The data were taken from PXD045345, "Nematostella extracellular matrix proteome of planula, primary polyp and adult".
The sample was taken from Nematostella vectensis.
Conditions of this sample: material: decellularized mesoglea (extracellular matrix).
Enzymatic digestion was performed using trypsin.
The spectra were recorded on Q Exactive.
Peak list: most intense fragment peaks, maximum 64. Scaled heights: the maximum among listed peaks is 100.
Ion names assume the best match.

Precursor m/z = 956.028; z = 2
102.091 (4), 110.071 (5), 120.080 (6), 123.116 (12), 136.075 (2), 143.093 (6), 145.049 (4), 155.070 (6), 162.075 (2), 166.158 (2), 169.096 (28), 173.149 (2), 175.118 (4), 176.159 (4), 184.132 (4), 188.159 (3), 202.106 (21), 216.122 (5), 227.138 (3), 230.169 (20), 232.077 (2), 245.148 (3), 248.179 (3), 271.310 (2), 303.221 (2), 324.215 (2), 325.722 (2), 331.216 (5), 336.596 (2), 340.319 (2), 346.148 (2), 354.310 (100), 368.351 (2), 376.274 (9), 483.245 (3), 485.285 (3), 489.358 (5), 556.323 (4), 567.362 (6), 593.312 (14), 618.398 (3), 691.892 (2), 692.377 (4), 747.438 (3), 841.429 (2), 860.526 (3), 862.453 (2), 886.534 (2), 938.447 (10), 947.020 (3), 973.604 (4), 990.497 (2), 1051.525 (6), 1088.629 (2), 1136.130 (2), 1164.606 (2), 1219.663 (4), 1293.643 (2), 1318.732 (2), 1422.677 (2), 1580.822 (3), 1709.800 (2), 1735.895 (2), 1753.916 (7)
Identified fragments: 230.169 -> intact tag | 593.312 -> b3 | 938.447 -> b6 | 376.274 -> y1 | 1051.525 -> b7 | 120.080 -> immonium F | 489.358 -> y2 | 331.216 -> b1 | 973.604 -> y6 | 692.377 -> b4 | 1219.663 -> y8 | 618.398 -> y3 | 947.020 -> parent-H2O^2 | 860.526 -> y5 | 747.438 -> y4 | 1580.822 -> y11 | 1164.606 -> b8 | 1318.732 -> y9 | 303.221 -> a1 | 1293.643 -> b9 | 1422.677 -> b10 | 1088.629 -> y7
ID: (tmt)-TFDVMDIIEELK(tmt) 0.99
Modified residues: a TMT 6/10/11-plex tag on the N-terminus and a TMT 6/10/11-plex tag on K12
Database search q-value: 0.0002
Protein match: START domain-containing protein (NEMVEDRAFT_v1g240754, A7RUB3)